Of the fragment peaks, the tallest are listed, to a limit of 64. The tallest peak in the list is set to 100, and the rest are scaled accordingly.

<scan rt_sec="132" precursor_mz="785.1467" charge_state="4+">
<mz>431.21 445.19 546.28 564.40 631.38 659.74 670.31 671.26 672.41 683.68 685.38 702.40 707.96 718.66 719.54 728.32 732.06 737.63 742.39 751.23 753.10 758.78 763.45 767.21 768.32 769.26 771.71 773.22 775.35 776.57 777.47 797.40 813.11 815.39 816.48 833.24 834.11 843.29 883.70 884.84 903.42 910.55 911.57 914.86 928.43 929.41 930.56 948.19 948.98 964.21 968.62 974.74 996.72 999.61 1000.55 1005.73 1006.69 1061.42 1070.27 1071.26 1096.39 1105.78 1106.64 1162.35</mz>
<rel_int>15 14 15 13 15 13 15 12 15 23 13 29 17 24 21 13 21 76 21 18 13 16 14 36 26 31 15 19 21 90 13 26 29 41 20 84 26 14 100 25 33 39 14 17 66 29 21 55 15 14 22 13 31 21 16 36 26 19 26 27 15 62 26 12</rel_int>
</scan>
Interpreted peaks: 776.57 y14^2 | 833.24 y15^2 | 883.70 y16^2 | 948.19 y17^2 | 1005.73 y18^2 | 1070.27 y19^2 | 1105.78 y20^2 | 1162.35 y21^2 | 903.42 y24^3 | 431.21 b4 | 702.40 b6 | 815.39 b7 | 928.43 b8 | 797.40 b7-18 | 910.55 b8-18 | 737.63 y20^3 or b13^2 | 999.61 b9 or b18-18^2 | 816.48 b7 13C | 911.57 b8-18 13C | 929.41 b8 13C
Potential peptides:
1. SETIE[Methyl]QLIAEDETLDANELGEILHAIEK (speculative, 20%)
2. SE[Methyl]TIEQLIAEDETLDANELGEILHAIEK (speculative, 20%)
Too few site-determining ions to place the modification firmly.
Observed mass: 3136.558 Da

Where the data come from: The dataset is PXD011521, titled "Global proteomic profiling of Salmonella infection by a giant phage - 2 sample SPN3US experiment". Proteolysis was carried out with trypsin. MS/MS acquired on LTQ Orbitrap Velos. Fragment masses are of low resolution, good to about 0.5 m/z.